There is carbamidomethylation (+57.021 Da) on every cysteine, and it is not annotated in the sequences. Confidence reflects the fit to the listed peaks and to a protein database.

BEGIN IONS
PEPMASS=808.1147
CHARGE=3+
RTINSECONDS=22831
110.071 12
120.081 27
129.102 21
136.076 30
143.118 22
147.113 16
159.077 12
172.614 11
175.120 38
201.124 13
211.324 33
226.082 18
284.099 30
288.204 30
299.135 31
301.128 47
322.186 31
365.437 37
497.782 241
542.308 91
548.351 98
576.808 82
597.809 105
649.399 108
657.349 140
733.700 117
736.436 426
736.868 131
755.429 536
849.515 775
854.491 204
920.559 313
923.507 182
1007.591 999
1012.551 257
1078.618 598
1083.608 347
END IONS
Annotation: 175.120 is y1 +R; 322.186 is y2 +F; 548.351 is y4 +LI; 649.399 is y5 +T; 736.436 is y6 +S; 849.515 is y7 +L; 920.559 is y8 +A; 1007.591 is y9 +S; 1078.618 is y10 +A; 755.429 is b7; 854.491 is b8 +V; 1012.551 is b10 +SA; 1083.608 is b11 +A; 542.308 is b11²⁺; 923.507 is b9-H2O; 497.782 is b10-H2O²⁺; 576.808 is b12-H2O²⁺; 159.077 is internal SA; 201.124 is internal LS; 120.081 is immonium F
Candidates, best first:
1. KGDLLEVVSAASSSASALSTLIFR [99%]
Formula: C106H180N28O36
Monoisotopic mass: 2421.3115 Da
Precursor error: +4.4 ppm
Bond coverage: 13 of 23
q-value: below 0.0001
Observed mass: 2421.322 Da

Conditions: Organisms in this study: Homo sapiens and Toxoplasma gondii RH. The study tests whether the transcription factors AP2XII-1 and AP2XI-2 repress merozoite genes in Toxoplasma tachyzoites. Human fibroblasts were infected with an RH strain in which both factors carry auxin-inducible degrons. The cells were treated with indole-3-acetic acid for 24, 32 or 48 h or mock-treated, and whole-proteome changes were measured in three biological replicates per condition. Sample details: strain: RH AP2XII-1 mAID / AP2XI-2 mAID; material: infected human foreskin fibroblast cells; genotype: AP2XII-1 and AP2XI-2 conditional double knockdown (auxin-inducible degron); treatment: indole-3-acetic acid (AP2 depletion); time: 48 h; medium: DMEM with 10% fetal bovine serum. Enzymatic digestion was performed using trypsin. The spectra were recorded on Q Exactive HF.